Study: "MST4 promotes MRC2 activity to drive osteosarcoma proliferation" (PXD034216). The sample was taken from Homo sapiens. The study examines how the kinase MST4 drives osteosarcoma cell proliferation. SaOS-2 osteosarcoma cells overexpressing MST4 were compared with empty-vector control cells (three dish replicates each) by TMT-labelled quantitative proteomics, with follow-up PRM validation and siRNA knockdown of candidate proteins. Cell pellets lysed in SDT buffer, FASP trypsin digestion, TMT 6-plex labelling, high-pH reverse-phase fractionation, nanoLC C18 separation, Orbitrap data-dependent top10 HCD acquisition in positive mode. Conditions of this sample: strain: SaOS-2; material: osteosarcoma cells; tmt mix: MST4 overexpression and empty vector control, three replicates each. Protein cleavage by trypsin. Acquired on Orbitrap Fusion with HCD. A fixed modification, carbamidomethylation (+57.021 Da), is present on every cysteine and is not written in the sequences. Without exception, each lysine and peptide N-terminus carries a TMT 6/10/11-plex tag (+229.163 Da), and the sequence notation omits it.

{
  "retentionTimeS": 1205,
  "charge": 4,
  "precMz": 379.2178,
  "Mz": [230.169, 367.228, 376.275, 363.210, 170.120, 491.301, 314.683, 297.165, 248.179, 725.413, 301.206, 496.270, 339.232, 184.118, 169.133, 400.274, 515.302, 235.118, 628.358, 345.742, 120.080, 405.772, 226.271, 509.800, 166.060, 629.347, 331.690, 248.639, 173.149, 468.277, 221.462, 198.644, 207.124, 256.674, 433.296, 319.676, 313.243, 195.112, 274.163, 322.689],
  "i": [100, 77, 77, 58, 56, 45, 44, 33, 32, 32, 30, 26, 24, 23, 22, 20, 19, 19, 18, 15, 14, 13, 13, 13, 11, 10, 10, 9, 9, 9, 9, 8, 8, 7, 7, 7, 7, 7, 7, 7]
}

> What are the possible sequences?
HEPPVPHDK (confident)

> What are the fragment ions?
cleaved tag 230.169
b1 367.228
y1 376.275
y4 2+ 363.210
y2 491.301
y3 2+ 314.683
b3 2+ 297.165
y4 725.413
b2 496.270
a1 339.232
b1 2+ 184.118
internal-PH 235.118
y3 628.358
y7 2+ 509.800
b2 2+ 248.639
a2 468.277
internal-PH-CO 207.124
internal-PP 195.112

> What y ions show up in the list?
y1, y2, y3, y4 and y7.

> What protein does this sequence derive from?
Solute carrier family 38 member 10 (SLC38A10, Q9HBR0), residues 497 to 505.